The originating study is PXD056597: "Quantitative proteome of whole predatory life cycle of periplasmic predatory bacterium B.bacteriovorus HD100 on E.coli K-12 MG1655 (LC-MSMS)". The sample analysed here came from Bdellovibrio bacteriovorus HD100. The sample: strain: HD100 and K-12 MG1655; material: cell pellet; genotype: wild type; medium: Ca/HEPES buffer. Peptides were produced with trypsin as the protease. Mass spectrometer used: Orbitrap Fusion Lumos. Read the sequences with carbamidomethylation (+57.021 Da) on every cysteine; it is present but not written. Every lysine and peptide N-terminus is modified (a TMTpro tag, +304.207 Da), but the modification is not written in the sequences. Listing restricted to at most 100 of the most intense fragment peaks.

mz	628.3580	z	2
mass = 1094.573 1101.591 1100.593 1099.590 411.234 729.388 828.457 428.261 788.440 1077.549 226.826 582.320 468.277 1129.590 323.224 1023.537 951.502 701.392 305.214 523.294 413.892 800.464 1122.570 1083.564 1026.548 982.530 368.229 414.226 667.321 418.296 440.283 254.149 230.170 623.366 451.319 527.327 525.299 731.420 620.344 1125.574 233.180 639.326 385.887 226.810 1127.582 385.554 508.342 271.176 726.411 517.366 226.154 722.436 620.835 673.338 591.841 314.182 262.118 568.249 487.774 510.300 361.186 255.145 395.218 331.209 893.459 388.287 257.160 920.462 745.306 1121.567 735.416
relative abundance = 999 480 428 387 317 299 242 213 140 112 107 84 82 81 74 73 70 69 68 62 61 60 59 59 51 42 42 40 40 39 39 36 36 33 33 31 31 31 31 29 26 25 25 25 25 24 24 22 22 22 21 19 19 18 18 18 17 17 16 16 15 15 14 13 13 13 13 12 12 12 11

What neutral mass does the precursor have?
The value is 1254.701 Da, the product of (m/z − 1.00728) and 2.

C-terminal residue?
That is arginine (R).

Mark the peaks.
{"int. VPG": 254.149, "y2-NH3+": 257.160, "int. GGF": 262.118, "intact tag": 305.214, "y3-NH3+": 314.182, "y3+": 331.209, "int. GGFV": 361.186, "y4-NH3+": 411.234, "y4+": 428.261, "a1+": 440.283, "b1+": 468.277, "y5-NH3+": 510.300, "b2+": 525.299, "y5+": 527.327, "b3+": 582.320, "a4+": 701.392, "b4+": 729.388, "y7+": 731.420, "y8+": 788.440, "a5+": 800.464, "b5+": 828.457, "b7+": 982.530}

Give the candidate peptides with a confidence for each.
- YGGFVPGVR: near certain

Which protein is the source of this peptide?
Protein translocase subunit SecY (secY, Q6MJ32), residues 346 to 354.

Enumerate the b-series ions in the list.
b1, b2, b3, b4, b5 and b7.

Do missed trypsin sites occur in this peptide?
No site was missed.

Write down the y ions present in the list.
y3, y4, y5, y7 and y8.